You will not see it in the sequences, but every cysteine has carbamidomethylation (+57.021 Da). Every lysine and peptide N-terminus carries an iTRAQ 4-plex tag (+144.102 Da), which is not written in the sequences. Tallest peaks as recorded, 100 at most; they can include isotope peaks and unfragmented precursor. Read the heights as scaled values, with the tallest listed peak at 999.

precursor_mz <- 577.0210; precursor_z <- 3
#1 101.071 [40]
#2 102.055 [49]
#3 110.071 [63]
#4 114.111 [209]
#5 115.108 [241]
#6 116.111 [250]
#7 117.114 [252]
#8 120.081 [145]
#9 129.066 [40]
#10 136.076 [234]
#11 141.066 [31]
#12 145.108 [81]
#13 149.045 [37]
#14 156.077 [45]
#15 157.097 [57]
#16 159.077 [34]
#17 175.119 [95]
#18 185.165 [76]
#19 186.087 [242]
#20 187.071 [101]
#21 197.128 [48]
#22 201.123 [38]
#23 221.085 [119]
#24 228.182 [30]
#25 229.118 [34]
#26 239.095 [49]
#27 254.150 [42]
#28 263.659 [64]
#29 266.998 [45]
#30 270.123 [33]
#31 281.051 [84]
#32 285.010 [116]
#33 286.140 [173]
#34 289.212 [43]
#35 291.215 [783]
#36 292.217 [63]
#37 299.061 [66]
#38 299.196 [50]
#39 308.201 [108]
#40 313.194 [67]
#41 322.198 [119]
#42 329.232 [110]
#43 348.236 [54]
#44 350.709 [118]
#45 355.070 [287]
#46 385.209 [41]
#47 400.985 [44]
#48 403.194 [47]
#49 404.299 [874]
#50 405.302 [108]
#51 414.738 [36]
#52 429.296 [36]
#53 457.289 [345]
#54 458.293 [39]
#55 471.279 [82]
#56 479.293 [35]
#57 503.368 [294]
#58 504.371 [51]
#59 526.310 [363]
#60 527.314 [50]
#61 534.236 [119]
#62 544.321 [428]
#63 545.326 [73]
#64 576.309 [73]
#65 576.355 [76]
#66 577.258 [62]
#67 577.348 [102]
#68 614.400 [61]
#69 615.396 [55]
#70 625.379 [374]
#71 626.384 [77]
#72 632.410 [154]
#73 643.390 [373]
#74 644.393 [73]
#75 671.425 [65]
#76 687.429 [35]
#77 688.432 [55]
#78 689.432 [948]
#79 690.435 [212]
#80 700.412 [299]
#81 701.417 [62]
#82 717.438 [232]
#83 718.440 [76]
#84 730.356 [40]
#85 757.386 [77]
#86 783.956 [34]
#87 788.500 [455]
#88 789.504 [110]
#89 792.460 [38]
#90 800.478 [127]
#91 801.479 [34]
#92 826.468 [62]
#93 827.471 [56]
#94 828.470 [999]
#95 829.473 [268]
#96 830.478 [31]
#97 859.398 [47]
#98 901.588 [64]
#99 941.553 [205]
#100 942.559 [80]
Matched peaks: 291.215 is y1; 404.299 is y2; 503.368 is y3; 632.410 is y4; 689.432 is y5; 788.500 is y6; 901.588 is y7; 329.232 is b2; 457.289 is b3; 544.321 is b4; 643.390 is b5; 700.412 is b6; 828.470 is b7; 941.553 is b8; 614.400 is y4-H2O; 671.425 is y5-H2O; 526.310 is b4-H2O; 625.379 is b5-H2O; 429.296 is a3; 615.396 is a5; 800.478 is a7; 157.097 is internal VG; 159.077 is internal GE-CO; 186.087 is internal GQ; 187.071 is internal GE; 201.123 is internal EV-CO; 229.118 is internal EV; 286.140 is internal VGE; 385.209 is internal VGEV; 101.071 is imm. Q; 102.055 is imm. E; 145.108 is cleaved tag; 114.111 is tag reporter; 115.108 is tag reporter; 116.111 is tag reporter; 117.114 is tag reporter; 292.217 is y1 13C; 405.302 is y2 13C; 458.293 is b3 13C; 504.371 is y3 13C; 527.314 is b4-H2O 13C; 545.326 is b4 13C; 626.384 is b5-H2O 13C; 644.393 is b5 13C; 690.435 is y5 13C; 701.417 is b6 13C; 789.504 is y6 13C; 801.479 is a7 13C; 829.473 is b7 13C; 830.478 is b7 13C2; 942.559 is b8 13C
Potential peptides: {"ALQSVGQIVGEVLK": 0.99}
Modified residues: only the fixed ones; Precursor mass error: +1.3 ppm; Matched intensity: 74%; Bond coverage: 12 of 13; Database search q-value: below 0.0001; Observed mass: 1728.041 Da; Order not shown by the fragments: A1-L2

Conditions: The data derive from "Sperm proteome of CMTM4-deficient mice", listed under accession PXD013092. The sample material stems from Mus musculus. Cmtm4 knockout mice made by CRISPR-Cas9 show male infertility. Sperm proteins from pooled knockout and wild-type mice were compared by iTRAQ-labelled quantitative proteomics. Experimental condition: material: sperm; itraq mix: Cmtm4 knockout and wild type. The peptides result from digestion with trypsin. MS/MS acquired on Q Exactive.